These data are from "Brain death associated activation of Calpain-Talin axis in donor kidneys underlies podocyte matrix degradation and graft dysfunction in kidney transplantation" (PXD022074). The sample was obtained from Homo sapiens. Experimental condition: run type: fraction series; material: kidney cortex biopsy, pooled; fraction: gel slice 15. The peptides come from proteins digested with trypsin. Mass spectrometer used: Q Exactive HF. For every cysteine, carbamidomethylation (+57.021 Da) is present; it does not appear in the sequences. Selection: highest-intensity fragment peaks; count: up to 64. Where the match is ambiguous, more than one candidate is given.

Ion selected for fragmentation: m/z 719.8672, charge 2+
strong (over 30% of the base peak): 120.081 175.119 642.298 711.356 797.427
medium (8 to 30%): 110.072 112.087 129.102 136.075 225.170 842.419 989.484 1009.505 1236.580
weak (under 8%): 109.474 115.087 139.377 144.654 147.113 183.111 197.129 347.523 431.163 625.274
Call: RLCPDISFFQR, 99%
Theoretical neutral mass: 1437.7187 Da
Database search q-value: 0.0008
Source protein: TBC1 domain family member 13 (TBC1D13, Q9NVG8)
Observed mass: 1437.720 Da
Interpreted peaks: 711.356 is prec-NH3^2; 120.081 is imm. F; 642.298 is b5; 175.119 is y1; 797.427 is y6; 989.484 is b8; 1009.505 is y8; 112.087 is imm. R-NH3; 842.419 is b7; 625.274 is b5-NH3